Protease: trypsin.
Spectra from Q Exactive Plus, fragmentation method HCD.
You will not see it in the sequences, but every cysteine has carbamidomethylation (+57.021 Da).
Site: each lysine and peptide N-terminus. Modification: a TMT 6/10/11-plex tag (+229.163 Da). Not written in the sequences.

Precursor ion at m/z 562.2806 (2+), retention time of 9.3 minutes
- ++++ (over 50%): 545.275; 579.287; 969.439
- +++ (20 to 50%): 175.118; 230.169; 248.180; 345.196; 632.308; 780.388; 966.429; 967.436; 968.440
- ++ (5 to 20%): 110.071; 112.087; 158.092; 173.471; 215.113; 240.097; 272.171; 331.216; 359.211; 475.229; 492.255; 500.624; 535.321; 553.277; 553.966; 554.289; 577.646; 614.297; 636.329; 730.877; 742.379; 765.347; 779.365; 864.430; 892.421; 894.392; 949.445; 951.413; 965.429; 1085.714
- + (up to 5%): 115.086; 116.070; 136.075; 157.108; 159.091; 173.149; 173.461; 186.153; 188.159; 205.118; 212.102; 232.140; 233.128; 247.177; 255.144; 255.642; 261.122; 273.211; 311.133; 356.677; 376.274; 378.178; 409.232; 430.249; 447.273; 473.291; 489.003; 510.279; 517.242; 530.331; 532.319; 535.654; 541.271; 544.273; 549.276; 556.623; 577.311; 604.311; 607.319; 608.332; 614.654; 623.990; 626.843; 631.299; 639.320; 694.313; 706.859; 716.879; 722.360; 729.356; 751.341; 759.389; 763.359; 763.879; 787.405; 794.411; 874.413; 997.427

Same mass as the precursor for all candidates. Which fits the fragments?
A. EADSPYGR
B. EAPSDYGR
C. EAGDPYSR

A (EADSPYGR).

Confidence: secure
Peak identities:
m/z 579.287: y5
m/z 545.275: b3
m/z 632.308: b4
m/z 175.118: y1
m/z 230.169: intact tag
m/z 892.421: b6
m/z 765.347: y7
m/z 359.211: b1
m/z 949.445: b7
m/z 158.092: y1-17
m/z 614.297: b4-18
m/z 475.229: y4-17
m/z 492.255: y4
m/z 215.113: y2-17
m/z 331.216: a1
m/z 553.277: precursor-18^2+
m/z 864.430: a6
m/z 112.087: immonium R-17
m/z 430.249: b2
m/z 694.313: y6
m/z 232.140: y2
m/z 604.311: a4
m/z 729.356: b5
m/z 233.128: internal PY-28
m/z 378.178: y3-17
m/z 157.108: y1-18
m/z 136.075: immonium Y
m/z 874.413: b6-18
m/z 261.122: internal PY